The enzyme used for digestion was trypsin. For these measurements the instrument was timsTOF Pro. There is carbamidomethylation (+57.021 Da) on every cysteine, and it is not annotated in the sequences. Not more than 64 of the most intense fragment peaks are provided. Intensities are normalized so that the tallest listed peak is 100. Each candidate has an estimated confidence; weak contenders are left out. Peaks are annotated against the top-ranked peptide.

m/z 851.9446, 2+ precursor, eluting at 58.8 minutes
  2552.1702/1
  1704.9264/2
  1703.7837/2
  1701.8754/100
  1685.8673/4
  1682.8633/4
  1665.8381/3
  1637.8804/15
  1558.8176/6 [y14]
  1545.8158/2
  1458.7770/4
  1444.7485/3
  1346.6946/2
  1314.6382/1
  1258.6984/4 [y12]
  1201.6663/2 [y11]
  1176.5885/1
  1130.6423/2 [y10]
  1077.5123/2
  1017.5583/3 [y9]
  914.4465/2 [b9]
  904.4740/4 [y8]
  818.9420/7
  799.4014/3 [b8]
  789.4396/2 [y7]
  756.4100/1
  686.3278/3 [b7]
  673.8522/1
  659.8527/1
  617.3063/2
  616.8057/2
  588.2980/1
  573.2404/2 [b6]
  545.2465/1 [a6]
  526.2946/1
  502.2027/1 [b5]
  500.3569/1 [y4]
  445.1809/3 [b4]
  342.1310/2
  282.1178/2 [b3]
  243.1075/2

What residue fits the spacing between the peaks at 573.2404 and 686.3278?
They sit 113.0874 apart, and that matches leucine or isoleucine (L/I) (residue mass 113.0841).

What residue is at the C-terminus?
It is arginine (R).

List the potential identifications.
* GSHYGALIDSSDVIIR, 99%

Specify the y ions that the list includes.
y4, y7, y8, y9, y10, y11, y12 and y14.

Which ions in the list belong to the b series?
b3, b4, b5, b6, b7, b8 and b9.

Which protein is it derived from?
CMP-N-acetylneuraminate-beta-galactosamide-alpha-2,3-sialyltransferase 1 (A0A8C7UGS4, Oncorhynchus mykiss), residues 147 to 162; it is shared, with other genes numbering 10.

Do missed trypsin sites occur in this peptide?
Zero.